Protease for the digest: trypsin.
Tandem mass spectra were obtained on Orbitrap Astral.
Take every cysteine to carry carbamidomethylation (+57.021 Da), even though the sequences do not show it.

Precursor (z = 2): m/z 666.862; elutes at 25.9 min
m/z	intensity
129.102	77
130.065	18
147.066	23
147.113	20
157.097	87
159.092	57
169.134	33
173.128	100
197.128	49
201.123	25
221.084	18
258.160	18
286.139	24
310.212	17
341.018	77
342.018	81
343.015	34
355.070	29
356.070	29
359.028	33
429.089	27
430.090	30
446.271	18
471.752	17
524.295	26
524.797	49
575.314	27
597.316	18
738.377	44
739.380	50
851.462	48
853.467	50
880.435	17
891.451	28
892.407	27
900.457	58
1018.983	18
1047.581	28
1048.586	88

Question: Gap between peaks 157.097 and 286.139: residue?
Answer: With a residue mass of 129.043, glutamate (E) matches the gap of 129.042.

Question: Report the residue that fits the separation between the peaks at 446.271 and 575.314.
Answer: The spacing of 129.043 matches glutamate (E), whose residue mass is 129.043.

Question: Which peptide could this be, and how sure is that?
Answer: GVEPVLYEGLTR
Reliability: very high
Next best: none found

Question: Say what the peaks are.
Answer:
446.27 y(4)
575.31 y(5)
738.38 y(6)
851.46 y(7)
1047.58 y(9)
524.30 y(9)(2+)
157.10 b(2)
286.14 b(3)
129.10 a(2)
310.21 internal PVL

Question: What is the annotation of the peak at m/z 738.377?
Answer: m/z 738.377 is identified as y(6), representing the last 6 residues (YEGLTR), charge 1+.

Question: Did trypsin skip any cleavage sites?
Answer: There are none.

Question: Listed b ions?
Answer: b2 and b3.